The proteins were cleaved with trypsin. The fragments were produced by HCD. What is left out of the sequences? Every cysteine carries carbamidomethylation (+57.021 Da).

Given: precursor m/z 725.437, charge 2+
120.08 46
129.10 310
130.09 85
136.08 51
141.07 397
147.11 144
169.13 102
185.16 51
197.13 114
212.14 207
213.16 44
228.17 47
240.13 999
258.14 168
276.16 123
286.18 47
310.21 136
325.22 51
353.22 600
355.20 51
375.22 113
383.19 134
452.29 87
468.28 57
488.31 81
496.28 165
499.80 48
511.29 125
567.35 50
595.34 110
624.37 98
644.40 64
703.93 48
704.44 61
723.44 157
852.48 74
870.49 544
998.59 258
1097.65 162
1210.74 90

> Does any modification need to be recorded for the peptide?
Yes, modified as follows: carbamylation on the N-terminus.

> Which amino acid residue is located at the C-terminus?
Lysine, K.

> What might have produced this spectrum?
#1 [+43.0058]-PVLVKPEGVLVEK - 99%

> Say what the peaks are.
ion	m/z
y1	147.11
y2	276.16
y3	375.22
y4	488.31
y6	644.40
y8	870.49
y9	998.59
y9++	499.80
y10	1097.65
y11	1210.74
b1	141.07
b2	240.13
b3	353.22
b4	452.29
y1-H2O	129.10
y1-NH3	130.09
y2-H2O	258.14
y8-H2O	852.48
a2	212.14
a3	325.22
internal-VL-CO	185.16
internal-VL	213.16
internal-VK	228.17
internal-KPE	355.20
internal-PEGV	383.19
internal-PEGVL	496.28
internal-PEGVLV	595.34

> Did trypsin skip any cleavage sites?
No missed cleavages.

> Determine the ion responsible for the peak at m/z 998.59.
m/z 998.59 is due to y9, that is, the last 9 residues (KPEGVLVEK), charge 1+.

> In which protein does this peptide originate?
Alpha-2-macroglobulin-like protein 1 (A2ML1, A8K2U0), residues 900 to 912.